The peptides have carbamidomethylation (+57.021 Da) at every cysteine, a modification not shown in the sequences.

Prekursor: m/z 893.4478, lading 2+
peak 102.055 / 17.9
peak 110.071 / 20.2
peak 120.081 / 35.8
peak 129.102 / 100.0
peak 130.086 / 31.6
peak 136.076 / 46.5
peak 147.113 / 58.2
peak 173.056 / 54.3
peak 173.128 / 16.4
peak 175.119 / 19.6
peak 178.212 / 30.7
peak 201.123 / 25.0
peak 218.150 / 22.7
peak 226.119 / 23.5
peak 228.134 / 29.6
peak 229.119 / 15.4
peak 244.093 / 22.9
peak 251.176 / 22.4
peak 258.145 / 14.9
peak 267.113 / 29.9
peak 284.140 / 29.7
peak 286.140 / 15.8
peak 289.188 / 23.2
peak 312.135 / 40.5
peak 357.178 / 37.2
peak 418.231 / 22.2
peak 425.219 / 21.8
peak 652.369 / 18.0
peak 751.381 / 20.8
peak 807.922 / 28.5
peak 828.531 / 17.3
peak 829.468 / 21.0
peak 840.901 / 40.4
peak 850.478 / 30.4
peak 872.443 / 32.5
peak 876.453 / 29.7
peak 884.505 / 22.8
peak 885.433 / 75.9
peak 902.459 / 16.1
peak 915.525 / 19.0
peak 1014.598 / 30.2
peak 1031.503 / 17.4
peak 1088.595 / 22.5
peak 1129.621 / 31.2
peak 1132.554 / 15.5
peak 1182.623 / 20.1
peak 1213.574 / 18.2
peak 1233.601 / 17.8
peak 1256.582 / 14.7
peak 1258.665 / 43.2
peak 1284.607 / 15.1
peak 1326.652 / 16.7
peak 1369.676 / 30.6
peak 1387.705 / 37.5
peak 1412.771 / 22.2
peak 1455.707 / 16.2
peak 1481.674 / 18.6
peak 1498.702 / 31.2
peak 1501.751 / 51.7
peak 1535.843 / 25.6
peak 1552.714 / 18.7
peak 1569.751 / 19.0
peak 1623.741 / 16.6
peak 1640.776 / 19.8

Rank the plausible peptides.
(ac)-EINEEDVERVIEAAK (confidence 0.99)

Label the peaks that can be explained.
102.055,imm E
129.102,y(1)-H2O+
130.086,y(1)-NH3+
147.113,y(1)+
201.123,y(2)-NH3+
218.150,y(2)+
289.188,y(3)+
357.178,int. INE
418.231,y(4)+
751.381,y(13)++
807.922,y(14)++
915.525,y(8)+
1014.598,y(9)+
1129.621,y(10)+
1258.665,y(11)+
1387.705,y(12)+
1501.751,y(13)+

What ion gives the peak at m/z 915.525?
Peak m/z 915.525 -> y(8)+: the last 8 residues (ERVIEAAK), charge 1+.